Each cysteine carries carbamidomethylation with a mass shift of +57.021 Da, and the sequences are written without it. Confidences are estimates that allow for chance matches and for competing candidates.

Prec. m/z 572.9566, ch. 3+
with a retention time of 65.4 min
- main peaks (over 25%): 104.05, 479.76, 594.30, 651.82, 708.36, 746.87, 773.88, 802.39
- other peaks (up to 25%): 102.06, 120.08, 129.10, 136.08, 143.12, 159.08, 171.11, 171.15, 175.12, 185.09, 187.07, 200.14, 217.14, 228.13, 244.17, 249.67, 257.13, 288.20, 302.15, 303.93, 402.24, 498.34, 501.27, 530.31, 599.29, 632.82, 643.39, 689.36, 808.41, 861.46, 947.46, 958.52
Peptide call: IGMIDGECVVNPTRR - 0.99
Modifications: only the fixed ones
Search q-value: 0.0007
From protein: Polyribonucleotide nucleotidyltransferase 1, mitochondrial (Pnpt1, Q8K1R3)
Taxon: Mus musculus
Observed mass: 1715.848 Da
Order not shown by the fragments: G6-E7, C8-R14
Labelled peaks: y1 at 175.12, y8(2+) at 501.27, y10(2+) at 594.30, y11(2+) at 651.82, y12(2+) at 708.36, y13(2+) at 773.88, y14(2+) at 802.39, b2 at 171.11, b3 at 302.15, a2 at 143.12, imm. E at 102.06, imm. M at 104.05
Probably co-isolated: ADPSMLQNLR/2 at m/z 572.79, with b2 at 187.07, y2 at 288.20, y3 at 402.24, y4 at 530.31, y5 at 643.39, y7 at 861.46, y8 at 958.52

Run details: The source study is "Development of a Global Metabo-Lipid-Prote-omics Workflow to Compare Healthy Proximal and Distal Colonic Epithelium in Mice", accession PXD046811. Sample organism: Mus musculus. The sample: genotype: wild type; health: healthy. Peptides were generated by digestion with trypsin. Note that the data were acquired on Q Exactive HF-X with HCD fragmentation.